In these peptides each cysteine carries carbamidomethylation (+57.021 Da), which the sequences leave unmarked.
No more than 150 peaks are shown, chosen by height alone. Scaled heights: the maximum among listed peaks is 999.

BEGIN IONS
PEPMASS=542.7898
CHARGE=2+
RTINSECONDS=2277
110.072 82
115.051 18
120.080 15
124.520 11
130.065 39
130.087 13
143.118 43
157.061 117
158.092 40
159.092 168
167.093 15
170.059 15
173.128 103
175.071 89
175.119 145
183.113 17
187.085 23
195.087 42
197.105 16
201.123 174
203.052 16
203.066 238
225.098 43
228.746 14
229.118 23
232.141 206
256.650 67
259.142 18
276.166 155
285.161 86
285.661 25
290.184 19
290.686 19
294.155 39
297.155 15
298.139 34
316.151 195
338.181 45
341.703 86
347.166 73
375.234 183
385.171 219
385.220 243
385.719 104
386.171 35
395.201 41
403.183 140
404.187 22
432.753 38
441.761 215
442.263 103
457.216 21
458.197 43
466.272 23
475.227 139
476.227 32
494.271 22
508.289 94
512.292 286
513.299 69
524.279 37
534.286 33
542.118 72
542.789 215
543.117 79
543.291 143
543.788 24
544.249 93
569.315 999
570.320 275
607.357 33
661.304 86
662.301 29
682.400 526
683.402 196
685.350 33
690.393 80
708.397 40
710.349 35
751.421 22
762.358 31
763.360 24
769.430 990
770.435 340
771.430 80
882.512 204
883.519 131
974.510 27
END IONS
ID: SDLSLGHVTR, probability 99%
Modifications: none
Theoretical neutral mass: 1083.5673 Da
Precursor error: -2.0 ppm
Share of listed intensity explained: 78%
Backbone bonds with an ion: 8 of 9
Source protein: Sedoheptulokinase (SHPK, Q9UHJ6)
Residues: 391-400
Protein's organism: Homo sapiens
Measured neutral mass: 1083.565 Da
Order not shown by the fragments: S1-D2
Fragment ions: 110.072 = imm(H); 158.092 = y1-NH3; 167.093 = int. GH-CO; 173.128 = int. LS-CO; 175.071 = a2; 175.119 = y1; 183.113 = int. LS-H2O; 195.087 = int. GH; 201.123 = int. LS; 203.066 = b2; 229.118 = int. DL; 259.142 = y2-NH3; 276.166 = y2; 285.161 = y5++; 285.661 = y5++ isotope; 294.155 = int. GHV; 298.139 = b3-H2O; 316.151 = b3; 338.181 = int. HVT; 341.703 = y6++; 375.234 = y3; 385.171 = b4-H2O; 385.220 = y7++; 385.719 = y7++ isotope; 386.171 = b4-H2O isotope; 395.201 = int. SLGH; 403.183 = b4; 404.187 = b4 isotope; 432.753 = y8-H2O++; 441.761 = y8++; 442.263 = y8++ isotope; 512.292 = y4; 513.299 = y4 isotope; 542.789 = parent++; 543.291 = parent++ isotope; 543.788 = parent++ 2nd isotope; 569.315 = y5; 570.320 = y5 isotope; 682.400 = y6; 683.402 = y6 isotope; 710.349 = b7; 751.421 = y7-H2O; 769.430 = y7; 770.435 = y7 isotope; 882.512 = y8; 883.519 = y8 isotope

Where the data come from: Sample: Homo sapiens. Fragmentation type: HCD.